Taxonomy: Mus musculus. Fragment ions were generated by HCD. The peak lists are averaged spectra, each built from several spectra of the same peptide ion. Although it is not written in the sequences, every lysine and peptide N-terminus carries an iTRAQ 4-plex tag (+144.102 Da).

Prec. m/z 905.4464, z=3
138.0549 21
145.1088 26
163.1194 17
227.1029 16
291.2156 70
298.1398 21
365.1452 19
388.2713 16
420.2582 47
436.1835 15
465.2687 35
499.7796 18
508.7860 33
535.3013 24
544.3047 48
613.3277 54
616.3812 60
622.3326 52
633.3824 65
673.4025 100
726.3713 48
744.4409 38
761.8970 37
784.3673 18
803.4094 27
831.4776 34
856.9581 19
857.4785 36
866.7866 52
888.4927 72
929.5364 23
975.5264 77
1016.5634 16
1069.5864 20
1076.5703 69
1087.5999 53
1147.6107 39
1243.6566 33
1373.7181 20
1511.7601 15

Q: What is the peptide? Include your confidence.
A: SEKPAQSASS(ph)PEATSGSAGPVEK
Match confidence: 90%
Competing matches: SEKPAQSAS(ph)SPEATSGSAGPVEK (5%)

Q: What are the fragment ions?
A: {"tag ion": 145.11, "internal PE": 227.10, "y1": 291.22, "internal PEA": 298.14, "y2": 420.26, "b6(2+)": 465.27, "b7-H2O(2+)": 499.78, "b7(2+)": 508.79, "b8-H2O(2+)": 535.30, "b8(2+)": 544.30, "y4": 616.38, "b10-H3PO4(2+)": 622.33, "b3": 633.38, "y5": 673.40, "y6": 744.44, "b12(2+)": 784.37, "y7": 831.48, "y8": 888.49, "b6": 929.54, "y9": 975.53, "b7": 1016.56, "b8-H2O": 1069.59, "y10": 1076.57, "b8": 1087.60, "y11": 1147.61, "b10-H3PO4": 1243.66, "y13": 1373.72}

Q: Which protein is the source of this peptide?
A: Histone-lysine N-methyltransferase NSD3 (Nsd3, Q6P2L6), residues 552 to 574.

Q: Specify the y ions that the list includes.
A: y1, y2, y4, y5, y6, y7, y8, y9, y10, y11 and y13.

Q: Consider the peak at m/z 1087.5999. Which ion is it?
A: m/z 1087.5999 is labelled b8, which refers to the first 8 residues (SEKPAQSA), charge 1+.